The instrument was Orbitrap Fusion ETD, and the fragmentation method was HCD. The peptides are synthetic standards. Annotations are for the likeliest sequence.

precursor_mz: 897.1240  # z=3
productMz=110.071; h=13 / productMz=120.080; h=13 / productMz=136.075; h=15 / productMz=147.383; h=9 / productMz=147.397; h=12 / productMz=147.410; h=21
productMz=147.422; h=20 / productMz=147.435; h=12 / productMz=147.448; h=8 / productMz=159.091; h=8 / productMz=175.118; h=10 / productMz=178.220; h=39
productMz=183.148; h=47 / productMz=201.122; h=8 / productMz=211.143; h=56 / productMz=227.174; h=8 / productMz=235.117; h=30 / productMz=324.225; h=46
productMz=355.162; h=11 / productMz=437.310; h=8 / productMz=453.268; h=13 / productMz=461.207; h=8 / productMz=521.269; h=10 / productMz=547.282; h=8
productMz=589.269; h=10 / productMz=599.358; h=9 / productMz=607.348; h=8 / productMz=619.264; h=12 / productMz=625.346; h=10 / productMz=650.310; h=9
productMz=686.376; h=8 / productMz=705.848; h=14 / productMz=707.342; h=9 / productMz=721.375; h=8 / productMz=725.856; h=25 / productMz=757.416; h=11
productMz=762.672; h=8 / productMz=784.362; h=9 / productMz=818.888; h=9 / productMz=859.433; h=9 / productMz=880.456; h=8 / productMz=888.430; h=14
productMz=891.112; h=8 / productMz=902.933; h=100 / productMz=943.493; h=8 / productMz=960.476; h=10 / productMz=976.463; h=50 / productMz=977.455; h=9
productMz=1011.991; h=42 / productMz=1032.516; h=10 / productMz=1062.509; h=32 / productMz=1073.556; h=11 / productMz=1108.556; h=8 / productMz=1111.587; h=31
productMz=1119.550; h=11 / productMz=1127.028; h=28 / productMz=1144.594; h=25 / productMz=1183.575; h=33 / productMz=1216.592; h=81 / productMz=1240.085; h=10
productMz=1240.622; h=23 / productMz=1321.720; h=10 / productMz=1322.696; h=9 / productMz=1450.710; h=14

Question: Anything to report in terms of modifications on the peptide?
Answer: Negative.

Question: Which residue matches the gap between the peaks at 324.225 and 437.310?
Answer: Between the peaks lies a gap of 113.085, matching leucine or isoleucine (L/I), for which the residue mass is 113.084.

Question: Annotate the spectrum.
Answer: 110.071 immonium H | 120.080 immonium F | 175.118 y1 | 183.148 a2 | 201.122 int(SI) | 211.143 b2 | 227.174 int(IL) | 235.117 int(PH) | 324.225 b3 | 355.162 int(PAGE) | 437.310 b4 | 453.268 int(PILE) | 461.207 int(EPHP) | 589.269 int(PAGEPH) | 625.346 int(PILETA) | 707.342 y6 | 725.856 y13²⁺ | 818.888 y15²⁺ | 859.433 y24³⁺ | 891.112 p-H2O³⁺ | 902.933 y17²⁺ | 976.463 y18²⁺ | 1011.991 y19²⁺ | 1032.516 y9 | 1062.509 y20²⁺ | 1119.550 y10 | 1127.028 y21²⁺ | 1183.575 y22²⁺ | 1216.592 y11 | 1450.710 y13

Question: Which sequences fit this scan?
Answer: LPILETAFPAGEPHPSPLDSIMSNR 0.99